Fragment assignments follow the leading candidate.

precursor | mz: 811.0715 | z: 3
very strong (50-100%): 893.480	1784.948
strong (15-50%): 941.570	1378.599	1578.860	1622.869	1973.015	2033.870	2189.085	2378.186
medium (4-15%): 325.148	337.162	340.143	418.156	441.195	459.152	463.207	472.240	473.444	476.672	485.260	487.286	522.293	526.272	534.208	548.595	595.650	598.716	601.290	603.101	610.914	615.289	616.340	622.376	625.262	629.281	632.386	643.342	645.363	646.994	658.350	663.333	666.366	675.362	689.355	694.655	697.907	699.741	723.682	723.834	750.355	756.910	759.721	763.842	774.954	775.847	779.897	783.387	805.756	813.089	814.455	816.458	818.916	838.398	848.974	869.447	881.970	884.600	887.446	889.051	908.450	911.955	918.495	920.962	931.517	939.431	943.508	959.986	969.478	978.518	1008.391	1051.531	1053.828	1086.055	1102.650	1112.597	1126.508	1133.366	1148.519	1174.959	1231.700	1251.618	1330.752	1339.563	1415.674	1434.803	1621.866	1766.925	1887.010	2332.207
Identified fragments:
- 643.342: y(6)
- 918.495: y(8)
- 616.340: y(11)(2+)
- 1330.752: y(12)
- 1784.948: y(16)
- 943.508: y(17)(2+)
- 1973.015: y(18)
- 1051.531: y(19)(2+)
- 2189.085: y(20)
- 1766.925: y(16)-H2O
- 978.518: y(18)-NH3(2+)
- 1086.055: y(20)-H2O(2+)
- 441.195: b(4)-H2O
- 629.281: b(6)-H2O
Shortlist:
- EISESTPVEEVEALFKGDNLPK - 0.90
PTMs: none; Elemental formula: C107H171N25O39; Monoisotopic mass: 2430.2166 Da; Error: -9.8 ppm; Share of listed intensity explained: 30%; Bonds covered: 9 of 21; Organism: Homo sapiens; Precursor neutral mass: 2430.193 Da; Residues whose order the peaks leave open: E1-I2, P7-E10, E12-L14, F15-K16, G17-K22

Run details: Taxon: Homo sapiens. Sample details: material: esophageal biopsy. The digesting enzyme was trypsin. Source instrument: timsTOF Pro 2.